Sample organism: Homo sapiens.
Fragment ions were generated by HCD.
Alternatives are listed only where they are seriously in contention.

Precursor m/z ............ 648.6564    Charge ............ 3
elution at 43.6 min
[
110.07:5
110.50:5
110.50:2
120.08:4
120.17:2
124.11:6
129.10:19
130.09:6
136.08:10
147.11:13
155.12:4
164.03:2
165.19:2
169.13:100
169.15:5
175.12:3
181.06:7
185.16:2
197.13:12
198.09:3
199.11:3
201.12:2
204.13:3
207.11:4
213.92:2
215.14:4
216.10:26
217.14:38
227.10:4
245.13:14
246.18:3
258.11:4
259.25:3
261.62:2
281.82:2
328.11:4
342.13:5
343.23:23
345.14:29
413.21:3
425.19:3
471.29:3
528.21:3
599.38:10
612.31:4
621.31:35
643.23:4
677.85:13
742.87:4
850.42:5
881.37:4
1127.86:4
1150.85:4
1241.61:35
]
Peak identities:
ion	m/z
y1+	147.11
y2+	246.18
y3+	343.23
y4+	471.29
y5+	599.38
y10+	1241.61
y10++	621.31
y11++	677.85
b2+	245.13
y1-H2O+	129.10
y1-NH3+	130.09
a2+	217.14
internal-PED	342.13
internal-SQE	345.14
internal-PEDWD	643.23
Ranking:
1) LMSQELPEDWDKQPVK selected as M+1 | fairly confident, 90%
PTMs: none
Formula: C86H135N21O28S
Intensity explained: 48%
Backbone bonds with an ion: 8 of 15
Source protein: Protein disulfide-isomerase (P4HB, P07237)
Location: 355-370
Residues whose order the peaks leave open: L1-M2, S3-E5, P7-D11